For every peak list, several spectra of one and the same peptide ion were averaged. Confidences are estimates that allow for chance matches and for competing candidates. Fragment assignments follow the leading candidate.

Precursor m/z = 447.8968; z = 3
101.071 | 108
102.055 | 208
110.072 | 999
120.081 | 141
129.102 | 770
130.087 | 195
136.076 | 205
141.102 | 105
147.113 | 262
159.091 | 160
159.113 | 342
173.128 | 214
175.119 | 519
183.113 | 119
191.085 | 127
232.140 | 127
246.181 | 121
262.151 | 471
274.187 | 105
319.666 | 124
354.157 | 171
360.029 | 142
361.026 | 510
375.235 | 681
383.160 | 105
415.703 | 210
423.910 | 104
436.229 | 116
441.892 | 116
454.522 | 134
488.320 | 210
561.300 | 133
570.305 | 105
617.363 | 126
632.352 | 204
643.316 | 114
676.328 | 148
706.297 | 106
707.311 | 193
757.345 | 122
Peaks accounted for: {"a1": 102.055, "immonium H": 110.072, "y1": 175.119, "y2": 274.187, "b6-H2O++": 354.157, "y3": 375.235, "parent-H2O+++": 441.892, "y4": 488.320, "y5": 617.363, "b6-H2O": 707.311}
Possible peptides:
1. EKHS(cam)ADEITVR (99%)
Molecular formula: C55H92N18O21
Calculated monoisotopic mass: 1340.6684 Da
Intensity explained: 36%
Backbone bonds with an ion: 5 of 10
Protein match: FMN-dependent NADH:quinone oxidoreductase (azoR, P41407)
Order not shown by the fragments: E1-D6

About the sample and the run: Material from Escherichia coli was analysed. MS/MS fragmentation: HCD.